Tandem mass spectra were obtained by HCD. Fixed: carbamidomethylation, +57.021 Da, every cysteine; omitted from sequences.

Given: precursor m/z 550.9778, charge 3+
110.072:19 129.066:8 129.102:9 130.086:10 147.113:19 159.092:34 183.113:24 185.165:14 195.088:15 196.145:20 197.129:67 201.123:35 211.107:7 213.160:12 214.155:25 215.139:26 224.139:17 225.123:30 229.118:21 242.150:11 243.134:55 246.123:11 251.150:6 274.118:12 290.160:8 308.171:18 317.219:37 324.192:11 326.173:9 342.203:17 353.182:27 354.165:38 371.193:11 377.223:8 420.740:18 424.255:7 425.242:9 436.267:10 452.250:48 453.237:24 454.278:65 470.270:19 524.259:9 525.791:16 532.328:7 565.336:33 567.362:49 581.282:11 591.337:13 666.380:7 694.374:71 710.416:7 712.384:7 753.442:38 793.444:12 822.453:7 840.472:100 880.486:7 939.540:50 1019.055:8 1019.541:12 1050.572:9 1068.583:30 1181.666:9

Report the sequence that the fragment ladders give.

Precursor m/z 550.9778 at 3+ works out to 1649.912 Da neutral mass.

Take water plus a proton (19.018) as the start and read the y series from the C-terminus:
y1 147.113: +128.095 = K
y3 317.219: +170.106 = a gap that fits A + V, or G + L/I (order open)
y4 454.278: +137.059 = H
y5 567.362: +113.084 = L/I
y6 753.442: +186.080 = W
y7 840.472: +87.030 = S
y8 939.540: +99.068 = V
y9 1068.583: +129.043 = E
y10 1181.666: +113.083 = L/I
Going from the last y ion to the whole peptide (MH+): 469.25 = a stretch that the mass alone does not identify

b series, read from the N-terminus, starting from a proton (1.007):
b2 242.150: +241.143 = a gap that fits L/I + Q (order open)
b3 371.193: +129.043 = E
b? 712.384: +341.191 = a stretch that the mass alone does not identify

Given the precursor mass, the b ion at 371.193 and the y ion at 1181.666 break bonds that are 99.07 apart: V

That gives [241.143]EVLEVSWLH[170.106]K; these steps do not settle the rest. Read L as L or I.

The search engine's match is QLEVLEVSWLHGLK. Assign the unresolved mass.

The gap of 241.143 is QL, calculated 241.143.
The gap of 170.106 is GL, calculated 170.106.
The peptide's calculated mass is 1649.914 Da.

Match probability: 99%
Peak assignments:
110.072 → immonium H
129.102 → y1-H2O
130.086 → y1-NH3
147.113 → y1
159.092 → immonium W
185.165 → int(VL-CO)
195.088 → int(HG)
201.123 → int(EV-CO)
211.107 → int(EV-H2O)
213.160 → int(VL)
214.155 → a2
215.139 → int(LE-CO)
224.139 → b2-H2O
225.123 → b2-NH3
229.118 → int(EV)
242.150 → b2
243.134 → int(LE)
246.123 → int(SW-CO)
251.150 → int(LH)
274.118 → int(SW)
308.171 → int(LHG)
317.219 → y3
324.192 → int(LEV-H2O)
342.203 → int(LEV)
353.182 → b3-H2O
354.165 → b3-NH3
371.193 → b3
377.223 → y6 2+
420.740 → y7 2+
436.267 → y4-H2O
452.250 → b4-H2O
453.237 → b4-NH3
454.278 → y4
524.259 → int(SWLH)
525.791 → y9-H2O 2+
565.336 → b5-H2O
567.362 → y5
591.337 → y10 2+
694.374 → b6-H2O
712.384 → b6
753.442 → y6
793.444 → b7-H2O
840.472 → y7
880.486 → b8-H2O
939.540 → y8
1050.572 → y9-H2O
1068.583 → y9
1181.666 → y10